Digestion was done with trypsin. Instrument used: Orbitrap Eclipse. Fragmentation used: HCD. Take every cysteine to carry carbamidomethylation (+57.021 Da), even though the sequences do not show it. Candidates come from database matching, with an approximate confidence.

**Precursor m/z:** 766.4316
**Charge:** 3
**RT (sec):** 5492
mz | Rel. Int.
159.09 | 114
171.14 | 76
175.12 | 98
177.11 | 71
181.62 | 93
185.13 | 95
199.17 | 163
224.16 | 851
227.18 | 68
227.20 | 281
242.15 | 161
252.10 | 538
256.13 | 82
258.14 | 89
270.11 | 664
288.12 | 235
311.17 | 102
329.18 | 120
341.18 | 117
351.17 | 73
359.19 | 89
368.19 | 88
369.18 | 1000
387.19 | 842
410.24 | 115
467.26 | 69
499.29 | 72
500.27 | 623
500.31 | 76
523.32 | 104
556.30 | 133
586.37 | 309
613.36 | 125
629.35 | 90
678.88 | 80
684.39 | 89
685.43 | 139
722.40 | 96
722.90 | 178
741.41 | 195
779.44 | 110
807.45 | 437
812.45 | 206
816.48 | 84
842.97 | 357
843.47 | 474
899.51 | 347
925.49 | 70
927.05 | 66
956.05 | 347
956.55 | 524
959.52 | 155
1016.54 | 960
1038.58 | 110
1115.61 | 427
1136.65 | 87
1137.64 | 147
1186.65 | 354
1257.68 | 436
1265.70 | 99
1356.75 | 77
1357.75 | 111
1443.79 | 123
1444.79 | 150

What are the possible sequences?
(ac)-ASSVILAGLSVAAVGFAGKHLMR
Certainty: near certain, 99%

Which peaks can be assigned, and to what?
175.12 y1
185.13 LA internal
227.18 IL internal
242.15 LAG internal
258.14 GLS internal
270.11 b3-H2O
288.12 b3
329.18 AGLS internal
359.19 a4
369.18 b4-H2O
387.19 b4
500.27 b5
556.30 y4
613.36 b6
629.35 y12^2+
678.88 y13^2+
684.39 b7
722.40 y14^2+
741.41 b8
807.45 y16^2+
812.45 y7
842.97 y17^2+
843.47 y17^2+ isotope
899.51 y18^2+
956.05 y19^2+
956.55 y19^2+ isotope
959.52 y8
1016.54 y9
1115.61 y10
1186.65 y11
1257.68 y12
1356.75 y13
1357.75 y13 isotope
1443.79 y14
1444.79 y14 isotope

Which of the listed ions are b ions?
b3, b4, b5, b6, b7 and b8.

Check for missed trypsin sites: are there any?
1: after K19.

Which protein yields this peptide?
Mitochondrial import inner membrane translocase subunit TIM14 (Tim14, Q9VTJ8), residues 2 to 24.

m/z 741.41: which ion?
You are looking at b8 at m/z 741.41, which corresponds to the first 8 residues (ASSVILAG), charge 1+.